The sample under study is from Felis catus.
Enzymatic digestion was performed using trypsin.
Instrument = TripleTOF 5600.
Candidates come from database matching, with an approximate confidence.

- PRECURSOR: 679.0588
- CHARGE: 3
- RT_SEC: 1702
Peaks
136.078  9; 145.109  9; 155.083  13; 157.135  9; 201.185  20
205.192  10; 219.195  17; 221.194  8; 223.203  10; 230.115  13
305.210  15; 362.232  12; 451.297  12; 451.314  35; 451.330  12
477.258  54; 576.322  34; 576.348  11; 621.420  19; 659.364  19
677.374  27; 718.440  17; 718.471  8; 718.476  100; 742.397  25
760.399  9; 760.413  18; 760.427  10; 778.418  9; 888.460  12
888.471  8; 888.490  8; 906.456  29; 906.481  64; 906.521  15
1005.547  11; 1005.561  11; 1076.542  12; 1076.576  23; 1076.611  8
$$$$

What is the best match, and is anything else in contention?
[iTRAQ8plex]-GDVTTQVALQPGLK[iTRAQ8plex], highly likely, 90%

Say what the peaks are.
y4 718.476, b6 906.481, b2 477.258, y1 451.314, b3 576.322, b4 677.374, b8 1076.576, y3 621.420, b4-H2O 659.364, b5-H2O 760.413, tag ion 305.210, b1 362.232, b7 1005.547, b5 778.418, b6-H2O 888.471

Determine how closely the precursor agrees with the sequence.
Calc. m/z 679.0718, error -19.1 ppm.

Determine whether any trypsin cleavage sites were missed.
The peptide contains none.

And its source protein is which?
Superoxide dismutase (SOD2, A0ABI7Z3P6), residues 76 to 89.